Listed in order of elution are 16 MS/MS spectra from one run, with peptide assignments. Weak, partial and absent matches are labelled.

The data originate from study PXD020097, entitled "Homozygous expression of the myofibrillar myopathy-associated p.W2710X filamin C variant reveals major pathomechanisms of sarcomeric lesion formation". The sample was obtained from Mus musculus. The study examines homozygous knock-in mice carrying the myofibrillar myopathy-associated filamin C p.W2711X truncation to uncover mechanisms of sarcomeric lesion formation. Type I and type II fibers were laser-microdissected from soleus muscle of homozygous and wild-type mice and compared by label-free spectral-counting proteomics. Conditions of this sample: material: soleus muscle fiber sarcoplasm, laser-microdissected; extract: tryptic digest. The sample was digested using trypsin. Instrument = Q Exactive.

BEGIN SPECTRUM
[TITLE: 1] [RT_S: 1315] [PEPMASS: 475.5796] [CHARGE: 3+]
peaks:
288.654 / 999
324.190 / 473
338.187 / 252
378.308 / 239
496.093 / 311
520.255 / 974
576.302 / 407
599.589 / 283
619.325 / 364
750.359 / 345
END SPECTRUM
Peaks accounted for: b5++ 288.654; y5+ 520.255; b5+ 576.302; y6+ 619.325; y7+ 750.359; b6++ 338.187
Hits: {"PRHQGVMVGMGQK": 0.90}
PTMs: none | Elemental formula: C59H101N21O16S2 | Intensity explained: 72% | Cleavages seen: 4 of 12 | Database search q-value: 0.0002

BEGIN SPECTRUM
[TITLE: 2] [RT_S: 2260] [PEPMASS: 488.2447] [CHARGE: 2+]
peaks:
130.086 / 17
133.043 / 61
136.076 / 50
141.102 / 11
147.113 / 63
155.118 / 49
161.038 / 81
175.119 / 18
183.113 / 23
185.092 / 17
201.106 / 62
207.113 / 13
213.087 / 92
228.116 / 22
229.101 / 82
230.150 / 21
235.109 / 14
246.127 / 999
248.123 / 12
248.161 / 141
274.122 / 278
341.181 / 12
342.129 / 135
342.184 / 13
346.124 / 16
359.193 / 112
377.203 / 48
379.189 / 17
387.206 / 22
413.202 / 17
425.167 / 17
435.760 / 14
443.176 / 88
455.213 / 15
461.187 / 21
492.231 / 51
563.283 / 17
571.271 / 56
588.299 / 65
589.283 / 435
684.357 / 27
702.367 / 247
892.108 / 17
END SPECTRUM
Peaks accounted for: a2+ 246.127; y5+ 589.283; b2+ 274.122; y6+ 702.367; y2+ 248.161; PN[Deamidated]E internal 342.129; y3-H2O+ 359.193; PN[Deamidated] internal 213.087; PN[Deamidated]ET internal 443.176; y1+ 147.113; a1+ 133.043; y5-H2O+ 571.271; y4+ 492.231; y3+ 377.203; y6-H2O+ 684.357; b3+ 387.206; y2-H2O+ 230.150; y1-NH3+ 130.086; PN[Deamidated]-CO internal 185.092; N[Deamidated]ET internal 346.124; IPN[Deamidated]E internal 455.213
Hits: {"C[Carbamidomethyl]IIPN[Deamidated]ETK": 0.50, "C[Carbamidomethyl]LIPN[Deamidated]ETK": 0.50}

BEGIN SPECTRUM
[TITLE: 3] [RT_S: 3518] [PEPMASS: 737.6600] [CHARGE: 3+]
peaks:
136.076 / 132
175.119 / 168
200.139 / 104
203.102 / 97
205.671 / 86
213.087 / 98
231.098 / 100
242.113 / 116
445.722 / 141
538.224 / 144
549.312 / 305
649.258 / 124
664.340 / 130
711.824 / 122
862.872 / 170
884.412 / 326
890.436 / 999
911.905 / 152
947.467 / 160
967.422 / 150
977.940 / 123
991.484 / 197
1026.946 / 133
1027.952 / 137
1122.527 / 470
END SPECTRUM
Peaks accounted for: y7+ 890.436; y9+ 1122.527; y4+ 549.312; y8+ 991.484; y1+ 175.119; y15++ 911.905; y16-H2O++ 967.422; y7++ 445.722; y17++ 1026.946; immonium Y 136.076; y5+ 664.340; y11++ 711.824; b3-H2O+ 242.113; TE internal 231.098; TE-H2O internal 213.087; TE-CO internal 203.102
Hits: {"ASTEVDGEHYMTPEDFVQR": 0.99}
PTMs: none | Elemental formula: C94H139N25O35S | Intensity explained: 72% | Cleavages seen: 9 of 18 | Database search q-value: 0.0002 | From protein: Electrogenic aspartate/glutamate antiporter SLC25A12, mitochondrial (Slc25a12, Q8BH59)

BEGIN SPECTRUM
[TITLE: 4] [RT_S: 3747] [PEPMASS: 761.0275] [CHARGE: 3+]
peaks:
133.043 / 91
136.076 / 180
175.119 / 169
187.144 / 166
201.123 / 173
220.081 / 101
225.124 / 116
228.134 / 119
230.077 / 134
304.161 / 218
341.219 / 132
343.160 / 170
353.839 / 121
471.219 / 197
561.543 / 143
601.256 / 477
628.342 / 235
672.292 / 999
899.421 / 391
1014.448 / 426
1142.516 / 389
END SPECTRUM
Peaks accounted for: y6+ 672.292; y5+ 601.256; y9+ 1014.448; y8+ 899.421; y10+ 1142.516; y2+ 304.161; b4+ 471.219; b3+ 343.160; y1+ 175.119; b2+ 230.077; LQV internal 341.219; QV internal 228.134
Hits: {"NDLQLQVQAEQDNLAD[Dehydrated]AEER": 0.65, "NDLQLQVQAEQDNLADAE[Dehydrated]ER": 0.20, "other": 0.15}
From protein: Myosin-7 (Myh7, Q91Z83)

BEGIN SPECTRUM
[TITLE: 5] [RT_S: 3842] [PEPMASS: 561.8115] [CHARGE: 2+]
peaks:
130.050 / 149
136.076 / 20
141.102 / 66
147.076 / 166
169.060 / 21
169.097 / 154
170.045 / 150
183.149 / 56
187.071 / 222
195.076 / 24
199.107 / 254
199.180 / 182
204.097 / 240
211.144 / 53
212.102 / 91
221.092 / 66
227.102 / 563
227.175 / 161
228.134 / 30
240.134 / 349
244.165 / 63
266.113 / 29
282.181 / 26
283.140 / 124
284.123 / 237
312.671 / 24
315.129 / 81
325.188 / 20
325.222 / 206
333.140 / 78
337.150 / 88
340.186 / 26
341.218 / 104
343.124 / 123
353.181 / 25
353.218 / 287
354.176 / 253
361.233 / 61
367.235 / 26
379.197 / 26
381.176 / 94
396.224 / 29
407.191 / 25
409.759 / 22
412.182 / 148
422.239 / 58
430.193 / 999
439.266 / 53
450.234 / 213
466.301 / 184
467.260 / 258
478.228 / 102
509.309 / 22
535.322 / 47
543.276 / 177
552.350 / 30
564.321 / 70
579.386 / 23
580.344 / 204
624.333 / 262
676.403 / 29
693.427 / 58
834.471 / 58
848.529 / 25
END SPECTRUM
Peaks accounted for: y4+ 430.193; PAA internal 240.134; PAAI internal 353.218; NPAA internal 354.176; y2+ 204.097; PEG internal 284.123; y2-NH3+ 187.071; b6+ 580.344; a2+ 199.180; y5+ 543.276; y1+ 147.076; b2+ 227.175; y1-NH3+ 130.050; y4-H2O+ 412.182; NPA internal 283.140; b3+ 341.218; y3-H2O+ 315.129; y3+ 333.140; b7+ 693.427; a6+ 552.350; b7-NH3+ 676.403; PEG-H2O internal 266.113; LNPA internal 396.224; IPE internal 340.186; AIP internal 282.181; b5+ 509.309; LNP internal 325.188
Hits: {"ILNPAAIPEGQ": 0.99}
PTMs: none | Elemental formula: C50H83N13O16 | Intensity explained: 55% | Cleavages seen: 8 of 10 | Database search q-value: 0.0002

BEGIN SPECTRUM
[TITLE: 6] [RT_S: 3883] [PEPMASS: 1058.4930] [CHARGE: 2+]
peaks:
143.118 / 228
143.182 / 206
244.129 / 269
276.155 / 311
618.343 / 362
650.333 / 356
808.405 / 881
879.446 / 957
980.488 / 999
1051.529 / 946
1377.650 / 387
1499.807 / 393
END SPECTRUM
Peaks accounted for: y10+ 980.488; y9+ 879.446; y11+ 1051.529; y8+ 808.405; y14-CH4SO+ 1377.650; y6+ 650.333; y2+ 276.155; ATA internal 244.129; a2+ 143.118
Hits: {"VALDFENEM[Oxidation]ATAASSSSLEK": 0.90}
PTMs: oxidation on M9 | Elemental formula: C88H142N22O36S | Intensity explained: 85% | Cleavages seen: 6 of 19 | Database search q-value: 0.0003

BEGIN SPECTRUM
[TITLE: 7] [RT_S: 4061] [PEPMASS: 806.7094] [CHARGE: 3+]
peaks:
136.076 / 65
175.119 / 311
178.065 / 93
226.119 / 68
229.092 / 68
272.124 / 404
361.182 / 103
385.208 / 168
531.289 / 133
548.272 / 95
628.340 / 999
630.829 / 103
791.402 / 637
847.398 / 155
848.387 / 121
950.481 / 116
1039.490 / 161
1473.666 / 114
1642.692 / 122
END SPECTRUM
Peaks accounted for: y6+ 628.340; y7+ 791.402; b2+ 272.124; y1+ 175.119; b3+ 385.208; y9+ 1039.490; b7+ 847.398; y5+ 531.289; y3+ 361.182; b4+ 548.272; NN internal 229.092; immonium Y 136.076
Hits: {"K[Formyl]DLYANNVMSGGTTM[Oxidation]YPGIADR": 0.35, "[Formyl]-KDLYANNVMSGGTTM[Oxidation]YPGIADR": 0.05, "other": 0.60}

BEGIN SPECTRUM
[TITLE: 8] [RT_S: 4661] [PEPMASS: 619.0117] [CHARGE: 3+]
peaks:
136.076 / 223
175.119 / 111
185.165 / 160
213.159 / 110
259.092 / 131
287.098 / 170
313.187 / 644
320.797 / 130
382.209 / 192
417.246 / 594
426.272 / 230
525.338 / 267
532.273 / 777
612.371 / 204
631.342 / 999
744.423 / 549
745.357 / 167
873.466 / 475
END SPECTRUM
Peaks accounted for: y6+ 631.342; y5+ 532.273; b3+ 313.187; y4+ 417.246; y7+ 744.423; y8+ 873.466; b5+ 525.338; b4+ 426.272; b6+ 612.371; DGN internal 287.098; LV-CO internal 185.165; EE internal 259.092; LV internal 213.159
Hits: {"GVK[Formyl]LVSIGAEEIVDGNVK": 0.60, "[Formyl]-GVKLVSIGAEEIVDGNVK": 0.30}

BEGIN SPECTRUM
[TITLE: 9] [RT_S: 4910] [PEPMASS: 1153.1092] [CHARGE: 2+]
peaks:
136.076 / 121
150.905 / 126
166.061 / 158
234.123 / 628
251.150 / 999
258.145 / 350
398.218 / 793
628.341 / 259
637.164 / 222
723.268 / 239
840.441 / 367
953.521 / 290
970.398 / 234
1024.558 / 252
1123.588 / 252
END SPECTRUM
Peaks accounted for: b2+ 251.150; b3+ 398.218; b8+ 840.441; y2-H2O+ 258.145; b9+ 953.521; b10+ 1024.558; y9+ 1123.588; immonium Y 136.076
Hits: {"IHFGATGK[Formyl]LASADIETYLLEK": 0.40, "other": 0.60}

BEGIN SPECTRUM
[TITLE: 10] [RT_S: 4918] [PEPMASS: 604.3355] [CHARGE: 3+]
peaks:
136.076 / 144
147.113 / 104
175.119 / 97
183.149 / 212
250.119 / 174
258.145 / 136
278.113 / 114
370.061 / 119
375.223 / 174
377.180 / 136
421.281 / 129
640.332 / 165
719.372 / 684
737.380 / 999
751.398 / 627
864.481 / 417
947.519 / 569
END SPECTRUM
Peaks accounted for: b8+ 737.380; b8-H2O+ 719.372; y6+ 751.398; b10+ 947.519; y7+ 864.481; y3+ 375.223; NY-CO internal 250.119; immonium Y 136.076; y2-H2O+ 258.145; NYV internal 377.180; b4+ 421.281; NY internal 278.113; y1+ 147.113
Hits: {"PPIIDGGSPIINYVVEK": 0.90}
PTMs: none | Elemental formula: C84H135N19O25 | Intensity explained: 88% | Cleavages seen: 6 of 16 | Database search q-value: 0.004 | From protein: Titin (Ttn, A2ASS6)

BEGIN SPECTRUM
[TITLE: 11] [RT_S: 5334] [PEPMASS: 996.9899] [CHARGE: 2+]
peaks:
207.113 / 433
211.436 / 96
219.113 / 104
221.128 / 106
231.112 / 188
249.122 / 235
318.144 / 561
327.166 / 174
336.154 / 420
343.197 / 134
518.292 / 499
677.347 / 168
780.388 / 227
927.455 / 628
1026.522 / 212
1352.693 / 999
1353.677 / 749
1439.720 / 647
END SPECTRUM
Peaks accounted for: y12+ 1352.693; y13+ 1439.720; y8+ 927.455; b3-H2O+ 318.144; y5+ 518.292; a2+ 207.113; b3+ 336.154; FT internal 249.122; y7+ 780.388; y9+ 1026.522; FT-H2O internal 231.112; PTQ internal 327.166; y3-NH3+ 343.197; FT-CO internal 221.128; FA internal 219.113
Hits: {"SFTFASPTQVFFDSANVK": 0.90}
PTMs: none | Elemental formula: C93H133N21O28 | Intensity explained: 85% | Cleavages seen: 7 of 17 | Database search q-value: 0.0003 | From protein: ATP synthase F(1) complex subunit delta, mitochondrial (Atp5f1d, Q9D3D9)

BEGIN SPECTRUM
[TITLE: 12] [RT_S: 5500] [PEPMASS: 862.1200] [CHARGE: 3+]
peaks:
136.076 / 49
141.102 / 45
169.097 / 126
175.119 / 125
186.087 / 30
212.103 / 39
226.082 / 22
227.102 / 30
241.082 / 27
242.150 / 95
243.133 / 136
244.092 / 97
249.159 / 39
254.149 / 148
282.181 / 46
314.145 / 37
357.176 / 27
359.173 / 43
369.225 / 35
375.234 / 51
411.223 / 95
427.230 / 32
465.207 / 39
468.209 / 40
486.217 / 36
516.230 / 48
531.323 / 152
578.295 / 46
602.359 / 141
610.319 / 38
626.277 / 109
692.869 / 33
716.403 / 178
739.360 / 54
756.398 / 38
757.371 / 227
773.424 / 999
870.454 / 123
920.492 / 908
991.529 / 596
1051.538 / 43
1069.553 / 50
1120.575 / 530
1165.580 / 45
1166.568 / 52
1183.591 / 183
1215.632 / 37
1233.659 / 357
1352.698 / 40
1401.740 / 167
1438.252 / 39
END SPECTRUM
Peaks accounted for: y7+ 773.424; y8+ 920.492; y9+ 991.529; y10+ 1120.575; y11+ 1233.659; b7+ 757.371; b11+ 1183.591; y6+ 716.403; y13+ 1401.740; y4+ 531.323; b3-H2O+ 254.149; y5+ 602.359; LE internal 243.133; PA internal 169.097; y1+ 175.119; b8+ 870.454; b6-H2O+ 626.277; DQ internal 244.092; PALE internal 411.223; QI internal 242.150; b7-H2O+ 739.360; b11-NH3+ 1166.568; y3+ 375.234; b10+ 1069.553; b5+ 516.230; PAL internal 282.181; PA-CO internal 141.102; b11-H2O+ 1165.580; b10-H2O+ 1051.538; NP internal 212.103; y7-NH3+ 756.398; QAN internal 314.145; LEDQ internal 486.217; y13-NH3++ 692.869; IQAN internal 427.230; AN internal 186.087; DQI internal 357.176
Hits: {"GTLEDQIIQANPALEAFGNAK[Formyl]TVR": 0.90}
PTMs: formylation on K21 | Elemental formula: C112H182N32O38 | Intensity explained: 92% | Cleavages seen: 15 of 23 | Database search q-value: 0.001

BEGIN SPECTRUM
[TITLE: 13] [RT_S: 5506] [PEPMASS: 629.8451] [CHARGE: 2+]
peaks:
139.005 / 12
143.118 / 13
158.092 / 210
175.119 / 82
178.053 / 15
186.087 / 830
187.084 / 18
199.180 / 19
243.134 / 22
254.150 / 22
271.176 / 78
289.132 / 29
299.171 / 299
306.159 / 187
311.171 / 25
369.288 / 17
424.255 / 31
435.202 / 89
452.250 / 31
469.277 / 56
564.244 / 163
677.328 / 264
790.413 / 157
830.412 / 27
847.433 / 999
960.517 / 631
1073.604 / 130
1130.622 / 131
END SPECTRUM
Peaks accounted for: y7+ 847.433; b2+ 186.087; y8+ 960.517; b3+ 299.171; y5+ 677.328; a2+ 158.092; y2+ 306.159; y4+ 564.244; y6+ 790.413; y10+ 1130.622; y9+ 1073.604; y3+ 435.202; y1+ 175.119; a3+ 271.176; b5+ 469.277; y2-NH3+ 289.132; y7-NH3+ 830.412; LE internal 243.134
Hits: {"[Carbamidomethyl]-AGLLGLLEEMR": 0.85, "other": 0.15}
PTMs: carbamidomethylation on the N-terminus | Elemental formula: C54H95N15O17S | Intensity explained: 96% | Cleavages seen: 10 of 10 | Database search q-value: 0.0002

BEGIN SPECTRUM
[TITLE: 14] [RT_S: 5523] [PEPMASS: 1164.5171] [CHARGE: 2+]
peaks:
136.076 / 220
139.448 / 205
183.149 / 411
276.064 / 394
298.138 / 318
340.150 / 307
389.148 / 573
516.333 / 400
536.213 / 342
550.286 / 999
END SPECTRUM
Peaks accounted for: y5+ 550.286; b3+ 389.148; b2+ 276.064; b4+ 536.213; y3+ 340.150; immonium Y 136.076
Hits: {"DC[Carbamidomethyl]IFVAWDRPDSDGGSPITGY": 0.90}
PTMs: carbamidomethylation on C2 | Elemental formula: C102H146N26O35S | Intensity explained: 68% | Cleavages seen: 5 of 20 | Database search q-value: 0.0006 | From protein: Titin (Ttn, A2ASS6)

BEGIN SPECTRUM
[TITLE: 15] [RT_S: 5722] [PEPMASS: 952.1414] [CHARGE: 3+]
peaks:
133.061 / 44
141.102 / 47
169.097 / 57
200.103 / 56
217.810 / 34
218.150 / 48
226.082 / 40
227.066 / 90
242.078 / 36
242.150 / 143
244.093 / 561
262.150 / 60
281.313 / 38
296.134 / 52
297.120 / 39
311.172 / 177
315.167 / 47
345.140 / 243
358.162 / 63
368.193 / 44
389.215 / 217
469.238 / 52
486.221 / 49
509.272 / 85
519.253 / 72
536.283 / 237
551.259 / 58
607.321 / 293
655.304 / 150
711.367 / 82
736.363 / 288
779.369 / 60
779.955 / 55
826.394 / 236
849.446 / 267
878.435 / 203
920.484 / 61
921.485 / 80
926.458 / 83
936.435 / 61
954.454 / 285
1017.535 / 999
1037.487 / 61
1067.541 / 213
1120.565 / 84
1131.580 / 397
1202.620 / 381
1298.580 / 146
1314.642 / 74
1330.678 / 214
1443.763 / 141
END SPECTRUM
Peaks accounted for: y10+ 1017.535; b2+ 244.093; y11+ 1131.580; y12+ 1202.620; y6+ 607.321; y7+ 736.363; y8+ 849.446; b3+ 345.140; y5+ 536.283; y4+ 389.215; y13+ 1330.678; PGK[Formyl] internal 311.172; b6+ 655.304; b12+ 1298.580; QI internal 242.150; y14+ 1443.763; b2-NH3+ 227.066; y10++ 509.272; b9+ 926.458; y5-NH3+ 519.253; LED internal 358.162; y9+ 920.484; b10-H2O+ 1037.487; PA internal 169.097; QA internal 200.103; PGK[Formyl]GT internal 469.238; LEDQ internal 486.221; y2+ 218.150; PA-CO internal 141.102; y3-NH3+ 315.167; PGK[Formyl]G internal 368.193; b2-H2O+ 226.082
Hits: {"DQTPGK[Formyl]GTLEDQIIQANPALEAFGNAK": 0.90}
PTMs: formylation on K6 | Elemental formula: C123H196N34O44 | Intensity explained: 76% | Cleavages seen: 17 of 26 | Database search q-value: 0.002 | From protein: Myosin-7 (Myh7, Q91Z83)

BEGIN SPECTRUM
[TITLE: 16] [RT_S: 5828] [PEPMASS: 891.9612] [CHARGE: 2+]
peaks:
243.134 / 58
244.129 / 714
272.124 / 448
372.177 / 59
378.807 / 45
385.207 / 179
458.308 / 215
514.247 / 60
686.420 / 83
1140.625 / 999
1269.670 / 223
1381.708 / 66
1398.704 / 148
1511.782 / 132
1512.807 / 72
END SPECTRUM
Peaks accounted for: y10+ 1140.625; a2+ 244.129; b2+ 272.124; y11+ 1269.670; y4+ 458.308; b3+ 385.207; y12+ 1398.704; y13+ 1511.782; y6+ 686.420; b4+ 514.247; LEE internal 372.177; LE internal 243.134
Hits: {"[Carbamidomethyl]-DVLEEPEIDLDVALR": 0.40, "other": 0.60}